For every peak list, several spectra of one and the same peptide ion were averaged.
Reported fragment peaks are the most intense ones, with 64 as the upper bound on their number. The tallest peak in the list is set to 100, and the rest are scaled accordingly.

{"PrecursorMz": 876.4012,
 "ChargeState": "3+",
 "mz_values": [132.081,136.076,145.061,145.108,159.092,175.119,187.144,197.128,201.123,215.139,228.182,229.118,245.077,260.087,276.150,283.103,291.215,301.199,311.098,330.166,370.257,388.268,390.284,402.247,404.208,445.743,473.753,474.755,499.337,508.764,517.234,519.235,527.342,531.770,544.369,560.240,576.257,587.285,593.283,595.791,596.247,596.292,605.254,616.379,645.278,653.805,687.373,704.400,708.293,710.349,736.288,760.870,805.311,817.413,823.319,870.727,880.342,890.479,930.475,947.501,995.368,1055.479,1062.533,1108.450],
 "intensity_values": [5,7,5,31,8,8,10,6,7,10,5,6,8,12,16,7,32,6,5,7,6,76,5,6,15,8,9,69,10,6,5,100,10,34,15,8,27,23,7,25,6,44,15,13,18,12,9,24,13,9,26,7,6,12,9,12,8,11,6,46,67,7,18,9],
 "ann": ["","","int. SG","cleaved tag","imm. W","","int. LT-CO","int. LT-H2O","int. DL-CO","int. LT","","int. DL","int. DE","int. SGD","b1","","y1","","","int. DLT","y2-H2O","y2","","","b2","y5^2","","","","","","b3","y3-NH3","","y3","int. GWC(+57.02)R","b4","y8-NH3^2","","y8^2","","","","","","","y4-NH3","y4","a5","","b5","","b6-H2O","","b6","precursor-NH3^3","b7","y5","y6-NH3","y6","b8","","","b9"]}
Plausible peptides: {"(+144.10)-MQDGC(+57.02)SGDLTLDENGWC(+57.02)RPK(+144.10)": "99%"}
Calculated mass: 2626.1818 Da
Explained intensity: 67%
Backbone bonds with an ion: 16 of 19
From protein: P-type sodium-transporting ATPase4 (ATP4, A0A143ZZK9)
Species: Plasmodium falciparum

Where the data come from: Taxon: Plasmodium falciparum. How were the ions fragmented? By HCD.